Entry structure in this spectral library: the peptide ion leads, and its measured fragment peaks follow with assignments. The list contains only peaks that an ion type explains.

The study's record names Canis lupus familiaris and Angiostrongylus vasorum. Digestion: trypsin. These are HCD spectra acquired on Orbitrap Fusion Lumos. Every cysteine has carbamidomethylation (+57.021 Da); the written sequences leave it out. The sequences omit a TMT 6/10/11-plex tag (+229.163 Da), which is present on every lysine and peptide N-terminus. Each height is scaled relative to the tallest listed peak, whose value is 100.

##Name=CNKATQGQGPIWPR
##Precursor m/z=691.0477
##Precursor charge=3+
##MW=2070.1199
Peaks
(159.091, 59.7) "Imm-W"
(175.118, 47.4) "y1"
(230.170, 80.6) "cleaved tag"
(255.145, 48.3) "y2-NH3"
(272.171, 45.9) "y2"
(390.201, 25.8) "b1"
(431.255, 26.1) "b3^2"
(673.868, 53.2) "b8^2"
(685.375, 60.9) "p-NH3^3"
(702.377, 100.0) "b9^2"
(725.408, 41.3) "y6"
(750.901, 25.3) "b10^2"
(807.446, 39.1) "b11^2"
(807.948, 44.2) "b11^2+i"
(910.489, 50.4) "y8"
(1038.545, 29.1) "y9"
(1139.596, 38.7) "y10"
(1210.633, 34.0) "y11"
$$$$
Confidence: secure

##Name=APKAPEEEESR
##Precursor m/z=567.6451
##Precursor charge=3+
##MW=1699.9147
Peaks
(175.118, 30.6) "y1"
(230.169, 75.4) "cleaved tag"
(262.150, 80.8) "y2"
(273.212, 26.8) "a1"
(301.206, 46.8) "b1"
(378.262, 31.3) "b3^2"
(520.236, 26.7) "y4"
(591.349, 48.4) "b7^2"
(655.870, 36.8) "b8^2"
(691.857, 21.4) "y10-H2O^2"
(700.864, 100.0) "y10^2"
(720.392, 45.2) "b9^2"
(875.375, 34.1) "y7"
$$$$
Confidence: secure